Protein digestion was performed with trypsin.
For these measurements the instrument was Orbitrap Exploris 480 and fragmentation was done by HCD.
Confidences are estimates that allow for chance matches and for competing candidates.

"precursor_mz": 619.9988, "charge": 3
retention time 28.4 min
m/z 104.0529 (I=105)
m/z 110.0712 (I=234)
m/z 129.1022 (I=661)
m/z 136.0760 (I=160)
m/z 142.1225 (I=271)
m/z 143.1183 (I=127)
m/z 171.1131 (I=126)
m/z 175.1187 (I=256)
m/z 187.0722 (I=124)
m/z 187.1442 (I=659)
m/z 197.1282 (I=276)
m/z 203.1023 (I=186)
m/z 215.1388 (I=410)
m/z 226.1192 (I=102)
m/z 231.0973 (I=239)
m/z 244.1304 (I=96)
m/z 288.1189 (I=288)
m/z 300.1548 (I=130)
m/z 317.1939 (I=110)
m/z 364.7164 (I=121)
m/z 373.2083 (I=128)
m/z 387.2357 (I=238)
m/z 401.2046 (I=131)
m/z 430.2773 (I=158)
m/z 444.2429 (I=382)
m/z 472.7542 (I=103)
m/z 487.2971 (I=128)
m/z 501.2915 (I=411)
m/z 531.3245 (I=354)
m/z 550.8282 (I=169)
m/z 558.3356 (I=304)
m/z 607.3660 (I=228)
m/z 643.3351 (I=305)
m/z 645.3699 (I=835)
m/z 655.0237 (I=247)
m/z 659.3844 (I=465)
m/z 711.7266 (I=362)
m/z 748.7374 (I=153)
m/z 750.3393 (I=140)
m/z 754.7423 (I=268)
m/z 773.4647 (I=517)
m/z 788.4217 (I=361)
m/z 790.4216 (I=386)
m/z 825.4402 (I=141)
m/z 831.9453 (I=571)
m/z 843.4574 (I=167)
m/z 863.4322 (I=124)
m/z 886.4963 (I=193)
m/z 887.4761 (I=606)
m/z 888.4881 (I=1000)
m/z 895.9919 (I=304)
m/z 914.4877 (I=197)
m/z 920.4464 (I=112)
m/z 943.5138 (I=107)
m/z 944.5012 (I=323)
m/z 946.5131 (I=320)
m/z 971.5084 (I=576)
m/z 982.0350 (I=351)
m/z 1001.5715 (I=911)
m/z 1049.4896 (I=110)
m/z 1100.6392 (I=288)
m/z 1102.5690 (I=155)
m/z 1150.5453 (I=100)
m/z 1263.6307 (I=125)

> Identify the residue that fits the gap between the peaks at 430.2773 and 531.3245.
Gap: 101.0472 | Match: threonine (T) | Residue mass: 101.0477

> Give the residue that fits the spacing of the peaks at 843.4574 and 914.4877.
Here the gap is 71.0303, a match for alanine (A) with its residue mass of 71.0371.

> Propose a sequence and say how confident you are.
{"GIRVNCISAGPMQTLAAR": "high, 99%"}

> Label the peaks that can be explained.
- y_8, 887.4761
- b_10, 971.5084
- y_6, 659.3844
- y_7, 790.4216
- y_8(2+), 444.2429
- y_5, 531.3245
- y_9, 944.5012
- b_6, 643.3351
- y_1, 175.1187
- b_9, 914.4877
- a_9, 886.4963
- b_8, 843.4574
- y_4, 430.2773
- y_11, 1102.5690
- b_8-18, 825.4402
- a_2, 143.1183
- b_2, 171.1131
- y_3, 317.1939
- a_10, 943.5138
- imm(M), 104.0529
- y_9(2+), 472.7542
- int(AGP), 226.1192
Likely interfering peptide: ITEGIATKGNYDLVLDKSAQALR (4+, m/z 619.84): b_2 215.1388, b_4 401.2046, y_4 487.2971, y_5 558.3356, y_6 645.3699, y_7 773.4647, y_8 888.4881, y_9 1001.5715, y_10 1100.6392, b_12 1263.6307